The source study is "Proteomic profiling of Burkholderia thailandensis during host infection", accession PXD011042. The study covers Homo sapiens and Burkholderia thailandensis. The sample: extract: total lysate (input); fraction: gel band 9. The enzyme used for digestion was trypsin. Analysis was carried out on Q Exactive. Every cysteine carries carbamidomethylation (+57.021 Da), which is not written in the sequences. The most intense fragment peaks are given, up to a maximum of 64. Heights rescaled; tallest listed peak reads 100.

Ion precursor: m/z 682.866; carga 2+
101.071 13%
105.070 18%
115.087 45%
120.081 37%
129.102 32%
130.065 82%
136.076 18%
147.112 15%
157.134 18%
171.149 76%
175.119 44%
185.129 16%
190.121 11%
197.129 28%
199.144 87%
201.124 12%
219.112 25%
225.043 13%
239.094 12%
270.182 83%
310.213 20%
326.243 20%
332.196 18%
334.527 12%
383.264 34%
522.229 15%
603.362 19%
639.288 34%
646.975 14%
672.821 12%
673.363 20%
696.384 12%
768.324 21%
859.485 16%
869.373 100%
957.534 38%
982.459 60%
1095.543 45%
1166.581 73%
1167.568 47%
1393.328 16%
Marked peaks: 175.119 [y1 +R], 639.288 [y4 +WYD], 768.324 [y5 +E], 869.373 [y6 +T], 982.459 [y7 +I], 1095.543 [y8 +L], 1166.581 [y9 +A], 199.144 [b2 +VV], 270.182 [b3 +A], 383.264 [b4 +L], 171.149 [a2], 157.134 [int(AL-CO)], 185.129 [int(AL)], 136.076 [immonium Y]
Peptide call: VVALITEWYDR, probability 99%
Molecular formula: C64H97N15O18
Theoretical neutral mass: 1363.7136 Da
Explained intensity: 53%
Bonds covered: 7 of 10
Protein: CTP synthase (pyrG, Q2SXC7)
Protein positions: 416-426
Species: Burkholderia thailandensis
Neutral mass: 1363.717 Da
Order not shown by the fragments: W8-D10